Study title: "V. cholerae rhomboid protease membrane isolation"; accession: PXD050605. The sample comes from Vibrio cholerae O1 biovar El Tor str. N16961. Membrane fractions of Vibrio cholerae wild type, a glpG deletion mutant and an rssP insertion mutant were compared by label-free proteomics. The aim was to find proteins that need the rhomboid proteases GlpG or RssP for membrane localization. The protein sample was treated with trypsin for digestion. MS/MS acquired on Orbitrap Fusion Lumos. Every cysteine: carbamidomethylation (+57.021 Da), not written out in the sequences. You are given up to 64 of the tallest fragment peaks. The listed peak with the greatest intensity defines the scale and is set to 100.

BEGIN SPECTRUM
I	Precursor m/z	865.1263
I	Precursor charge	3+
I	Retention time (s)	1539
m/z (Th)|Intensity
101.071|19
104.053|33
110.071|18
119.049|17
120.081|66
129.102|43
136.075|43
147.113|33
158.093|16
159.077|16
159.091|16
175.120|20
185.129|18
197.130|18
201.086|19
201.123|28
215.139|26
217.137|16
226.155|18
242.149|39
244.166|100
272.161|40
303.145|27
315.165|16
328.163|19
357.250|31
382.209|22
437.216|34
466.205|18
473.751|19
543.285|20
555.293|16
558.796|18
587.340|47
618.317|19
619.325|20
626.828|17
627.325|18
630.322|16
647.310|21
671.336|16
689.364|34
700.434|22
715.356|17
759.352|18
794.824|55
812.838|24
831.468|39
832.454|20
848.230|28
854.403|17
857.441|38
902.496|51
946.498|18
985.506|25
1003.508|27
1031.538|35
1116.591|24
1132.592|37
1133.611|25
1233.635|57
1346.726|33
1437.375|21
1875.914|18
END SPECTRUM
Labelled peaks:
y(2)	244.166
immonium F	120.081
y(11)	1233.635
y(8)	902.496
y(5)	587.340
y(1)-H2O	129.102
b(3)	272.161
int(LQ)	242.149
y(7)	831.468
b(9)-H2O	857.441
y(10)	1132.592
y(9)	1031.538
b(7)	689.364
y(12)	1346.726
y(1)	147.113
immonium M	104.053
y(3)	357.250
b(11)	1003.508
int(IT)	215.139
b(11)-H2O	985.506
b(12)	1116.591
y(6)	700.434
b(4)-H2O	382.209
int(EA)	201.086
b(6)	618.317
immonium Q	101.071
b(10)	946.498
y(2)-H2O	226.155
int(IT-H2O)	197.130
b(8)-NH3	759.352
int(AL)	185.129
b(19)-H2O	1875.914
b(2)	159.077
int(SVAG)	315.165
Candidates, best first:
  SALQFAASVAGLMITTEAMITELPK - firm, 99%
PTMs: none
Elemental formula: C115H193N27O36S2
Monoisotopic mass: 2592.3543 Da
Intensity explained: 63%
Protein: Chaperonin GroEL 1 (groEL1, Q9KNR7)
Protein's organism: Vibrio cholerae